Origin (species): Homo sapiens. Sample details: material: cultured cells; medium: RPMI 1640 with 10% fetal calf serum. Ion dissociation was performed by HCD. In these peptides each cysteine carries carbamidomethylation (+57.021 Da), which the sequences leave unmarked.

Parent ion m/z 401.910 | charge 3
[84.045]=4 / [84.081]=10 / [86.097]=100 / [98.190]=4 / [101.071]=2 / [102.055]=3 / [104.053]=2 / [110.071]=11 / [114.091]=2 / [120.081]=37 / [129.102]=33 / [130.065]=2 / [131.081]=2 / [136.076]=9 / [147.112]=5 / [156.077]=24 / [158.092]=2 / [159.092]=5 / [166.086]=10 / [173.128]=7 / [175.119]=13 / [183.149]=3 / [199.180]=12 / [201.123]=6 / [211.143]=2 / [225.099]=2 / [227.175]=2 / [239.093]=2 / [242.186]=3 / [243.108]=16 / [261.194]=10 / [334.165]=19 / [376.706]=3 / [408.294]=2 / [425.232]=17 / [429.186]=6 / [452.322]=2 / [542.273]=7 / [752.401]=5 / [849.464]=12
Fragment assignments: y1 +H = 156.077, y2 +S = 243.108, y3 +W = 429.186, y4 +L = 542.273, y6 +PL = 752.401, y6^2 = 376.706, y7 +P = 849.464, y7^2 = 425.232, b2 +LL = 227.175, b4 +KP = 452.322, y2-H2O = 225.099, a2 = 199.180, int(PL-CO) = 183.149, int(PL) = 211.143, int(LK) = 242.186, Imm-K-NH3 = 84.081, Imm-L/I = 86.097, Imm-H = 110.071, Imm-W = 159.092
Best hit: LLKPPLLWSH
Conf.: 0.90
Modified residues: none; Theoretical neutral mass: 1202.7176 Da; Explained intensity: 58%; Taxon: Homo sapiens; Residues the ladder does not order: P5-L6